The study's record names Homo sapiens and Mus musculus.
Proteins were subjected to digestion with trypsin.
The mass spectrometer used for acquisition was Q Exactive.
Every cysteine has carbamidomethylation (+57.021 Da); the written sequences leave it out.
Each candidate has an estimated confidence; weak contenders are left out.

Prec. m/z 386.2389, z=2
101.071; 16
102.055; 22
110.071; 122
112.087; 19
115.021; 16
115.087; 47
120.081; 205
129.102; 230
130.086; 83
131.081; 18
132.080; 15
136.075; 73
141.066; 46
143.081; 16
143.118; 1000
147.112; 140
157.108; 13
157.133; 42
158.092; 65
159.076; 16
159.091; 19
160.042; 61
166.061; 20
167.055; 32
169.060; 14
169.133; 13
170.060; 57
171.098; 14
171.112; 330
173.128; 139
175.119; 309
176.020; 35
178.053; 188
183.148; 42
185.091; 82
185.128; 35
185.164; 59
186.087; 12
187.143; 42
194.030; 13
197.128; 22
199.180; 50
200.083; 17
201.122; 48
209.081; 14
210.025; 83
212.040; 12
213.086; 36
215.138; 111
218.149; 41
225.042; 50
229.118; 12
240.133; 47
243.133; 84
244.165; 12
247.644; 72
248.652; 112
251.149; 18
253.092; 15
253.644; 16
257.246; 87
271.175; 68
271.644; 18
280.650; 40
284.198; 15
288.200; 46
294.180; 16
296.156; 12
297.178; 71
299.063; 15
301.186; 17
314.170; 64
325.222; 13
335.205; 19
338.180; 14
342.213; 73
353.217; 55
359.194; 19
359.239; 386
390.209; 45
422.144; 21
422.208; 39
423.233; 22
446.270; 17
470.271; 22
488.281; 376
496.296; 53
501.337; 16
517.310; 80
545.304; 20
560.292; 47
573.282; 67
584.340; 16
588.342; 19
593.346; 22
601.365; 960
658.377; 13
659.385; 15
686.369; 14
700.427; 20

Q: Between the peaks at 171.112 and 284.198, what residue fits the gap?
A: A gap of 113.086 fits leucine or isoleucine (L/I), residue mass 113.084.

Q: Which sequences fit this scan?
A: AVLEALR
Match probability: 0.98

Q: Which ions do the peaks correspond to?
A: 102.055 imm E, 112.087 imm R-NH3, 143.118 a2, 157.108 y1-H2O, 157.133 internal AL-CO, 158.092 y1-NH3, 171.112 b2, 175.119 y1, 185.128 internal AL, 215.138 internal LE-CO, 243.133 internal LE, 271.175 y2-NH3, 284.198 b3, 288.200 y2, 301.186 y5++, 314.170 internal LEA, 342.213 y3-NH3, 359.239 y3, 470.271 y4-H2O, 488.281 y4, 584.340 y5-NH3, 601.365 y5, 700.427 y6

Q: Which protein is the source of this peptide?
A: Coiled-coil domain-containing protein 40 (CCDC40, Q4G0X9, Homo sapiens), residues 515 to 521.

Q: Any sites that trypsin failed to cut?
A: Missed cleavages: none.